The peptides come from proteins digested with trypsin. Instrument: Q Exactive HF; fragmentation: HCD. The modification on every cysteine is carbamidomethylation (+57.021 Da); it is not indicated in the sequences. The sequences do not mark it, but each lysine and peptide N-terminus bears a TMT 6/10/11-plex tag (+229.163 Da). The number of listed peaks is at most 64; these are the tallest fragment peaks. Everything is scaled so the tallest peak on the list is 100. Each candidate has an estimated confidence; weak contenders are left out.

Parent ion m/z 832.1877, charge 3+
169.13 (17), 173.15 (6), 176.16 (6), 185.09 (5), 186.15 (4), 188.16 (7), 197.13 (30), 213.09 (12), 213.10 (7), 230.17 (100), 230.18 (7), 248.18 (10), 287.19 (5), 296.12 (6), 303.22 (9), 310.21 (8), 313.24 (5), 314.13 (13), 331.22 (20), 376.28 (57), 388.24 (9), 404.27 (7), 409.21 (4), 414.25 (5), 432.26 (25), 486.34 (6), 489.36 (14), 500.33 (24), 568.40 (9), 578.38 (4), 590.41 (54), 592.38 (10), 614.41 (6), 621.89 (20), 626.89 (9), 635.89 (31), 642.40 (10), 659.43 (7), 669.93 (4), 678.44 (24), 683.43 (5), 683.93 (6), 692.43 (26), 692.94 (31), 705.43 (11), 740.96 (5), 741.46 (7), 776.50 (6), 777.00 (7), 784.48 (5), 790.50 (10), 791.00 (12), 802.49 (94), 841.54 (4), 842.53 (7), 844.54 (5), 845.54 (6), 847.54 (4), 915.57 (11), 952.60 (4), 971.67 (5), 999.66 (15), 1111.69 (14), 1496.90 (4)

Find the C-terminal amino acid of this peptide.
The residue is lysine (K).

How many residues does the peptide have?
The peptide has 17 residues.

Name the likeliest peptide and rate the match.
TTPLKPSSLPVIPDTIK
Confidence in the match: 0.99

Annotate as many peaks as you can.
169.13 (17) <int(PV-CO)>, 173.15 (6) <unknown>, 176.16 (6) <unknown>, 185.09 (5) <int(PS)>, 186.15 (4) <unknown>, 188.16 (7) <unknown>, 197.13 (30) <int(PV)>, 213.09 (12) <int(PD)>, 213.10 (7) <unknown>, 230.17 (100) <tag ion>, 230.18 (7) <unknown>, 248.18 (10) <unknown>, 287.19 (5) <y3-NH3++>, 296.12 (6) <int(PDT-H2O)>, 303.22 (9) <a1>, 310.21 (8) <int(LPV)>, 313.24 (5) <unknown>, 314.13 (13) <int(PDT)>, 331.22 (20) <b1>, 376.28 (57) <y1>, 388.24 (9) <unknown>, 404.27 (7) <a2>, 409.21 (4) <unknown>, 414.25 (5) <b2-H2O>, 432.26 (25) <b2>, 486.34 (6) <unknown>, 489.36 (14) <y2>, 500.33 (24) <b5++>, 568.40 (9) <int(PLK)>, 578.38 (4) <unknown>, 590.41 (54) <y3>, 592.38 (10) <b7++>, 614.41 (6) <a4>, 621.89 (20) <unknown>, 626.89 (9) <b8-H2O++>, 635.89 (31) <b8++>, 642.40 (10) <b4>, 659.43 (7) <unknown>, 669.93 (4) <unknown>, 678.44 (24) <unknown>, 683.43 (5) <b9-H2O++>, 683.93 (6) <b9-H2O++ isotope>, 692.43 (26) <b9++>, 692.94 (31) <b9++ isotope>, 705.43 (11) <y4>, 740.96 (5) <b10++>, 741.46 (7) <b10++ isotope>, 776.50 (6) <unknown>, 777.00 (7) <unknown>, 784.48 (5) <y5-H2O>, 790.50 (10) <b11++>, 791.00 (12) <b11++ isotope>, 802.49 (94) <y5>, 841.54 (4) <unknown>, 842.53 (7) <unknown>, 844.54 (5) <unknown>, 845.54 (6) <unknown>, 847.54 (4) <unknown>, 915.57 (11) <y6>, 952.60 (4) <unknown>, 971.67 (5) <a5>, 999.66 (15) <b5>, 1111.69 (14) <y8>, 1496.90 (4) <unknown>

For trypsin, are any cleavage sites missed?
No, none.

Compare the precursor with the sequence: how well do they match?
Calculated m/z: 832.1870; error: +0.9 ppm.

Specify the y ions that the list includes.
y1, y2, y3, y4, y5, y6 and y8.

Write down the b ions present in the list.
b1, b2, b4, b5, b7, b8, b9, b10 and b11.